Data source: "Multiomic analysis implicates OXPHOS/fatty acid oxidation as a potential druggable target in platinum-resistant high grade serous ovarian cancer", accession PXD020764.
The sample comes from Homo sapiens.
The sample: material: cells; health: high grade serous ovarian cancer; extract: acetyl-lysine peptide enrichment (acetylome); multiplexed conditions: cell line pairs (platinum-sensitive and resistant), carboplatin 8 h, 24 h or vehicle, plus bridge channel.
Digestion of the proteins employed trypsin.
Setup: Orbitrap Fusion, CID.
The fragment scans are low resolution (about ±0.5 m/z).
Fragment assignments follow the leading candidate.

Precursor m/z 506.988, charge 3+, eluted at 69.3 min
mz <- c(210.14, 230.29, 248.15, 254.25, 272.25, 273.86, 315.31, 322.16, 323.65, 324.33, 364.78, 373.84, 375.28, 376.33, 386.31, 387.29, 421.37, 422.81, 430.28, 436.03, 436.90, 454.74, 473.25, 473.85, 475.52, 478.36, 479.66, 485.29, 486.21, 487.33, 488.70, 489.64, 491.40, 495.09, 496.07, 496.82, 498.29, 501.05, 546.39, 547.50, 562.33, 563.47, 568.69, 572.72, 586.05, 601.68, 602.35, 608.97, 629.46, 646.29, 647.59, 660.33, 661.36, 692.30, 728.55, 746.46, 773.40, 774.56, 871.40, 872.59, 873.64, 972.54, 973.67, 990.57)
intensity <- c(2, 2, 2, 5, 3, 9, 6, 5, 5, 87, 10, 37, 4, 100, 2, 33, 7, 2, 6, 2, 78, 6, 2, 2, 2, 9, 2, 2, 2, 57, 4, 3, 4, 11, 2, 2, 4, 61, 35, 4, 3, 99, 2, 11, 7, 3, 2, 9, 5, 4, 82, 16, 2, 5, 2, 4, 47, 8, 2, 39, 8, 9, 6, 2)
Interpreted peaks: 273.86 -> y2^2 | 364.78 -> y4-H2O^2 | 373.84 -> y4^2 | 376.33 -> y1 | 387.29 -> b5^2 | 421.37 -> y5-H2O^2 | 436.90 -> b6^2 | 478.36 -> b7-H2O^2 | 487.33 -> b7^2 | 495.09 -> y6^2 | 501.05 -> parent-H2O^3 | 546.39 -> y2 | 547.50 -> y2+i | 563.47 -> b8-H2O^2 | 572.72 -> b8^2 | 629.46 -> y3-H2O | 647.59 -> y3 | 660.33 -> b4 | 661.36 -> b4+i | 746.46 -> y4 | 773.40 -> b5 | 774.56 -> b5+i | 872.59 -> b6 | 873.64 -> b6+i
Top candidate: (+229.16)-TVTELVTK(+42.01)K(+229.16)
How sure: 99%
Mods: a TMT 6/10/11-plex tag on the N-terminus, acetylation on K8 and a TMT 6/10/11-plex tag on K9
Intensity explained: 77%
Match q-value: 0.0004
Source protein: pre-rRNA 2'-O-ribose RNA methyltransferase FTSJ3 (FTSJ3, Q8IY81)